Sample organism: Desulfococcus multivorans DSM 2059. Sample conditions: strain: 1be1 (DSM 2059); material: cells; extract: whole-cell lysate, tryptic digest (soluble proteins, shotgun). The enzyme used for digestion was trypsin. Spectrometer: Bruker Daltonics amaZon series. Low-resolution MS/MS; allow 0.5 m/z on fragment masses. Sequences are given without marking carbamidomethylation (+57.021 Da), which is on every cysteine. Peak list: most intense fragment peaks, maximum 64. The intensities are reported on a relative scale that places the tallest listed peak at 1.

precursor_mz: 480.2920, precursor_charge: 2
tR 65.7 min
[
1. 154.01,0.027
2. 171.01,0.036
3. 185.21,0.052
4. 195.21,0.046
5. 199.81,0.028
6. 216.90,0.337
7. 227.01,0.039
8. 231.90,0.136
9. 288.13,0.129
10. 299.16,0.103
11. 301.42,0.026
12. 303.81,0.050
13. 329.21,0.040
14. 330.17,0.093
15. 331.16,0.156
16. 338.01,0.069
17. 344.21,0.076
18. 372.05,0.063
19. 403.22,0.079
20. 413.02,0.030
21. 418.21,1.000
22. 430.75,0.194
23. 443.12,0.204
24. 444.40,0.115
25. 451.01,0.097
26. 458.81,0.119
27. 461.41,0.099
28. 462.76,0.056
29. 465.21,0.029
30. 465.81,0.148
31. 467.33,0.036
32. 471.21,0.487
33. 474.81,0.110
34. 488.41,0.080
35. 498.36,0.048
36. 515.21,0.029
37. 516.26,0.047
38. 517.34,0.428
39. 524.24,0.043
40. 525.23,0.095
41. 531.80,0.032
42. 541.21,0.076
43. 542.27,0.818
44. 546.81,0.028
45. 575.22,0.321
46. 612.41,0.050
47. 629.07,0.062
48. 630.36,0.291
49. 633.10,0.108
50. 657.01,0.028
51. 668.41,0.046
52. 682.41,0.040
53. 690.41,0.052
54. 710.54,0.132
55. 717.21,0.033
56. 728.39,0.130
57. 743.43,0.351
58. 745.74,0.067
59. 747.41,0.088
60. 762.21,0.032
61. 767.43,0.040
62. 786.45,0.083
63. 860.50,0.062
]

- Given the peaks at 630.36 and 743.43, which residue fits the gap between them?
  The residue mass of leucine or isoleucine (L/I) is 113.08, which matches the gap of 113.07.

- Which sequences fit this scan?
  1) SEILVSVGR (prob. 99%)

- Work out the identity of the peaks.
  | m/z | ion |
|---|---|
| 216.90 | b(2)+ |
| 330.17 | b(3)+ |
| 331.16 | y(3)+ |
| 418.21 | y(4)+ |
| 443.12 | b(4)+ |
| 471.21 | p-H2O++ |
| 517.34 | y(5)+ |
| 524.24 | b(5)-H2O+ |
| 542.27 | b(5)+ |
| 612.41 | y(6)-H2O+ |
| 630.36 | y(6)+ |
| 728.39 | b(7)+ |
| 743.43 | y(7)+ |
| 767.43 | b(8)-H2O+ |

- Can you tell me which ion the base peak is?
  m/z 418.21 is due to y(4)+, that is, the last 4 residues (SVGR), charge 1+.

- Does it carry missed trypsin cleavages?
  None.

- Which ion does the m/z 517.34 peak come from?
  The peak at m/z 517.34 is the ion y(5)+, which here means the last 5 residues (VSVGR), charge 1+.

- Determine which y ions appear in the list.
  y3, y4, y5, y6 and y7.